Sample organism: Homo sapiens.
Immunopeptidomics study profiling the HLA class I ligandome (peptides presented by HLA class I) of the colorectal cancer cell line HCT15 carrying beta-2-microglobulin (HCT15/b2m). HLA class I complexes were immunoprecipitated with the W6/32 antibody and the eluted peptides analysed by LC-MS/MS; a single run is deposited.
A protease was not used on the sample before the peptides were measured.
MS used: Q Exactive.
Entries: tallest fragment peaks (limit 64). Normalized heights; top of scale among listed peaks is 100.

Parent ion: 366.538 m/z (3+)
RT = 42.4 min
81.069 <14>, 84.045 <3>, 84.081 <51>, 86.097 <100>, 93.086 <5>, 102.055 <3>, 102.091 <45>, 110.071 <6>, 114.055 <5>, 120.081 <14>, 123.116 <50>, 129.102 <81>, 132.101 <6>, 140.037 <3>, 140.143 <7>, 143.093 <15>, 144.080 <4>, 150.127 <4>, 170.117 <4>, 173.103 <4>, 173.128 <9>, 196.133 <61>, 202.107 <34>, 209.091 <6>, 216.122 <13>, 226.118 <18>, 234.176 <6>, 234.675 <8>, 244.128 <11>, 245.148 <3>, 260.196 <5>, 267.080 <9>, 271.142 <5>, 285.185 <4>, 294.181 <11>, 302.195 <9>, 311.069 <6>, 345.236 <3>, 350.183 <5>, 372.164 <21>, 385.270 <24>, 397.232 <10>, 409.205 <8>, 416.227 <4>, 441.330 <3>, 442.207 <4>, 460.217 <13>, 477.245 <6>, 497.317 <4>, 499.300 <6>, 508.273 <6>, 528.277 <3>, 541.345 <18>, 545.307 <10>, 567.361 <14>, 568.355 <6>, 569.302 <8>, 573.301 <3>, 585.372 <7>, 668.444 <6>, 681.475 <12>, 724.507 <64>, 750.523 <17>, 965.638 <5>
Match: KFSNIVDKF 0.98
Elemental formula: C52H80N12O14
Share of listed intensity explained: 23%
Cleavages seen: 4 of 8
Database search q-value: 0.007
From protein: M-phase inducer phosphatase 2 (CDC25B, P30305)
Peaks accounted for:
86.097: imm L/I
84.081: imm K-NH3
120.081: imm F
460.217: b4-NH3
294.181: y2
409.205: y3
508.273: y4
477.245: b4
173.103: b3-H2O^2
573.301: b5-NH3